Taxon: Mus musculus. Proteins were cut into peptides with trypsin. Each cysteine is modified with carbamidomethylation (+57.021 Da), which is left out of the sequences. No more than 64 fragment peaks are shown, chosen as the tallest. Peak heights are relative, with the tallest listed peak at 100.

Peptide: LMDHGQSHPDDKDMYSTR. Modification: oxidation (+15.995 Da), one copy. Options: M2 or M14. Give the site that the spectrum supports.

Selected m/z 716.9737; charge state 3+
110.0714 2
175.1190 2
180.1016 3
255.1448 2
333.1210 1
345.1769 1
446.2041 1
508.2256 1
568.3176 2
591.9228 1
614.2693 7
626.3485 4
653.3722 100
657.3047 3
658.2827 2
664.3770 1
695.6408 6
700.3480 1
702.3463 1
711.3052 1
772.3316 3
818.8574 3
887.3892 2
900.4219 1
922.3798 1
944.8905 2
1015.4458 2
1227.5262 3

M2 accounts for y10^2 at 614.2693, y5 at 657.3047 and y10 at 1227.5262, which M14 cannot do. The peptide is LM(+15.99)DHGQSHPDDKDMYSTR, with the modification on M2.

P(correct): 0.99
What each peak is: y10^2 614.27, precursor-CH4SO^3 695.64, y10 1227.53, y5 657.30, y6 772.33, y14^2 818.86, imm. H 110.07, y16^2 944.89, y15^2 887.39, y1 175.12, y8 1015.45, y8^2 508.23, y7 900.42, b8 922.38, precursor-NH3^3 711.31, y15^3 591.92